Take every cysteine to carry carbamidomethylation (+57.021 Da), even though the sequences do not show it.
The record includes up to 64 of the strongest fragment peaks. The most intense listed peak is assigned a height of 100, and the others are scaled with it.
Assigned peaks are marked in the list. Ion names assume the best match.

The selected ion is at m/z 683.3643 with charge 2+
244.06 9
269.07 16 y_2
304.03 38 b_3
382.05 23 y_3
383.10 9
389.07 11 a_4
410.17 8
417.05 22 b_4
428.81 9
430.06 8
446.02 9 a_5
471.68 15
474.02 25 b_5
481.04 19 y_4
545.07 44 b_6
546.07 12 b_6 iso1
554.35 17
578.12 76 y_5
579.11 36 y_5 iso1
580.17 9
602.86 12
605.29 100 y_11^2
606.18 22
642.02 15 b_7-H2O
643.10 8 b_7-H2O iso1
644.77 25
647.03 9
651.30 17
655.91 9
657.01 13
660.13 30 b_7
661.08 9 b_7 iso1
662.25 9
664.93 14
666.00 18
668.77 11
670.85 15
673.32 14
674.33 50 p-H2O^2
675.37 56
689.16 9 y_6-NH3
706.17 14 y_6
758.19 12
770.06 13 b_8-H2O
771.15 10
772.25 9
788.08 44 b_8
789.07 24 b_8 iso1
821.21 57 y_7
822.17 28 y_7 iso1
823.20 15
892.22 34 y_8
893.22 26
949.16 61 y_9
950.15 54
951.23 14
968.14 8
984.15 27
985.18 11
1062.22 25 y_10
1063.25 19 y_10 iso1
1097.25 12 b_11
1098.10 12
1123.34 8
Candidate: GVM[Oxidation]LGADQPVILH 0.99
Calculated monoisotopic mass: 1364.7122 Da
Cleavages seen: 10 of 12
Observed mass: 1364.714 Da
Cleavage: one end was not made by the enzyme

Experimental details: Proteolysis: trypsin. Fragmented using CID. Fragment m/z values are accurate only to about 0.5.